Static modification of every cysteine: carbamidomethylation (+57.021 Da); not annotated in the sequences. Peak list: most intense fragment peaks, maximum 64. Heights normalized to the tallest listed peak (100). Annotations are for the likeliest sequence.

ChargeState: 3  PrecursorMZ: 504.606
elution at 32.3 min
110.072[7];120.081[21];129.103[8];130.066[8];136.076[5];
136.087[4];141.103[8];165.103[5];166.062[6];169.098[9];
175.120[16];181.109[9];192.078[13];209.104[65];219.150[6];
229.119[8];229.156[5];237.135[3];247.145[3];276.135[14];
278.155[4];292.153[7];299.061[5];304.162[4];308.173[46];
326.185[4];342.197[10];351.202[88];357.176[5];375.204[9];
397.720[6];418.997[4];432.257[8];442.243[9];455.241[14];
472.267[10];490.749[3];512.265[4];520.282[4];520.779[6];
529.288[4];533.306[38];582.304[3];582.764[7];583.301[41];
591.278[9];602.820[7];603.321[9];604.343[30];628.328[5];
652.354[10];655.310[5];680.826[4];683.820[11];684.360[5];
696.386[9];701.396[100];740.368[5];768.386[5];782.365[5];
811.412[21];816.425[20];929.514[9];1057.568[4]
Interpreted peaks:
y(5)	604.343
y(6) +P	701.396
y(6)^2	351.202
y(7) +D	816.425
y(8) +I	929.514
y(9) +Q	1057.568
y(9)^2	529.288
y(10)^2 +F	602.820
y(11)^2 +V	652.354
b(2) +AH	209.104
b(3) +V	308.173
b(4) +F	455.241
b(5) +Q	583.301
b(5)^2	292.153
b(6) +I	696.386
b(7) +D	811.412
y(6)-H2O^2	342.197
y(9)-H2O^2	520.282
y(9)-NH3^2	520.779
a(2)	181.109
VF-CO internal	219.150
ID internal	229.119
HV internal	237.135
VF internal	247.145
FQ internal	276.135
QID internal	357.176
VFQ internal	375.204
HVFQ internal	512.265
Imm-H	110.072
Imm-F	120.081
y(10)^2 isotope	603.321
Suggested sequence: AHVFQIDPNTKKN, probability 0.99
Molecular formula: C67H106N20O20
Share of listed intensity explained: 71%
Bond coverage: 7 of 12
Neutral mass: 1510.796 Da
Residues whose order the peaks leave open: A1-H2, N9-N13

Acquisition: The specimen is from Homo sapiens. Precursors were fragmented using HCD.